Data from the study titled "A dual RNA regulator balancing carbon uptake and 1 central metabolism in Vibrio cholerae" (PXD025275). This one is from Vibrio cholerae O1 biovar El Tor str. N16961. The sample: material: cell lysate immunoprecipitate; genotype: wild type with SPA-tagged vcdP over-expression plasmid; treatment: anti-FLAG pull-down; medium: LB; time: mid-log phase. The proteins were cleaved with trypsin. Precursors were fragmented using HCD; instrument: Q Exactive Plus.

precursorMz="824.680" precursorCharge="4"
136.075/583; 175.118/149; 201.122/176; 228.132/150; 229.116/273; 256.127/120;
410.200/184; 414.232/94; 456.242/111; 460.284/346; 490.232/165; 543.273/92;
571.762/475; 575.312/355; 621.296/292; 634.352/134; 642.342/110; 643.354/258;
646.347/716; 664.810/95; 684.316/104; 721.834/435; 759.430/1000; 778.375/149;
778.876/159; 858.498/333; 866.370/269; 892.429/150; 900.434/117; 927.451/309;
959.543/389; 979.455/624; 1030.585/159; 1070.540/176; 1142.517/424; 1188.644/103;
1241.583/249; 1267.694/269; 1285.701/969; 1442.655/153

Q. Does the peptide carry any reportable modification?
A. No, none to report.

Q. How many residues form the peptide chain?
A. Number of residues: 31.

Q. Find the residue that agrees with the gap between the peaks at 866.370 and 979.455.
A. A residue mass of 113.084, that of leucine or isoleucine (L/I), matches the observed gap of 113.085.

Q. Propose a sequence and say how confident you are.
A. LHGHEEYIYVSGGIVEVQPGTATVLADTAIR
Est. probability: 99%

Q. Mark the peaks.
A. 759.430 y7 | 1285.701 y13 | 646.347 y6 | 979.455 b8 | 136.075 Y immonium | 571.762 b9^2 | 721.834 b13^2 | 1142.517 b9 | 959.543 y9 | 575.312 y5 | 460.284 y4 | 858.498 y8 | 621.296 b10^2 | 229.116 int VE | 1267.694 y13-H2O | 866.370 b7 | 643.354 y13^2 | 1241.583 b10 | 201.122 int TV | 490.232 b8^2 | 1030.585 y10 | 778.876 b14^2 iso1 | 1442.655 b13 | 228.132 int VQ | 892.429 b16^2 | 778.375 b14^2 | 175.118 y1 | 634.352 y13-H2O^2 | 256.127 int PGT | 456.242 int VEVQ | 684.316 b12-H2O^2 | 1188.644 y12 | 664.810 b11^2

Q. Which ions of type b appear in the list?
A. b7, b8, b9, b10, b11, b13, b14 and b16.

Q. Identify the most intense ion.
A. The peak at m/z 759.430 is assigned to y7, which represents the last 7 residues (LADTAIR), charge 1+.